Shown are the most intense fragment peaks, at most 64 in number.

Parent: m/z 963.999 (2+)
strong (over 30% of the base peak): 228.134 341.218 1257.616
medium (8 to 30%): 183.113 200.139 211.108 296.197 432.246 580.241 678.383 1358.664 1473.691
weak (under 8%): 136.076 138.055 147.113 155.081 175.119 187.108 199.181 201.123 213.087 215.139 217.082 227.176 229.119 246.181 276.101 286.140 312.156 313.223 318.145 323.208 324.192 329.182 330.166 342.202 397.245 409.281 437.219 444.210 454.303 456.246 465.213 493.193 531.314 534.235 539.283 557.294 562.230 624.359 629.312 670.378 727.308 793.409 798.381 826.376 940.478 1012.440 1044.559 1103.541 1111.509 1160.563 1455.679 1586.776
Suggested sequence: INIIDTPGYFDFVGEVK, 99%
PTMs: none
Matched intensity: 82%
Cleavages seen: 14 of 16
From protein: Elongation factor G (fusA, F4LRW8)
Protein's organism: Tepidanaerobacter acetatoxydans
Neutral mass: 1925.983 Da
Order not fixed by the main ion series: I1-N2, G14-E15
Peak identities: 136.076: Y immonium; 147.113: y1; 155.081: int. PG; 199.181: int. II-28; 200.139: a2; 201.123: int. ID-28; 211.108: b2-17; 217.082: int. DT; 227.176: int. II; 228.134: b2; 229.119: int. ID; 246.181: y2; 286.140: int. VGE; 312.156: int. IDT-18; 313.223: a3; 318.145: int. PGY; 323.208: b3-18; 324.192: b3-17; 330.166: int. IDT; 341.218: b3; 342.202: int. IID; 432.246: y4; 454.303: b4; 456.246: int. NIID; 465.213: int. PGYF; 531.314: y5; 580.241: int. PGYFD; 629.312: y11(2+); 670.378: b6; 678.383: y6; 727.308: int. PGYFDF; 793.409: y7; 940.478: y8; 1103.541: y9; 1160.563: y10; 1257.616: y11; 1358.664: y12; 1455.679: y13-18; 1473.691: y13; 1586.776: y14

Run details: Conditions of this sample: organism: SEM1b microbial consortium (Ruminiclostridium thermocellum, Coprothermobacter proteolyticus, Methanothermobacter thermautotrophicus and others); material: cells from culture; medium: spruce cellulose medium; time: 23 h. The protease used was trypsin. Precursors were fragmented using HCD; instrument: Q Exactive.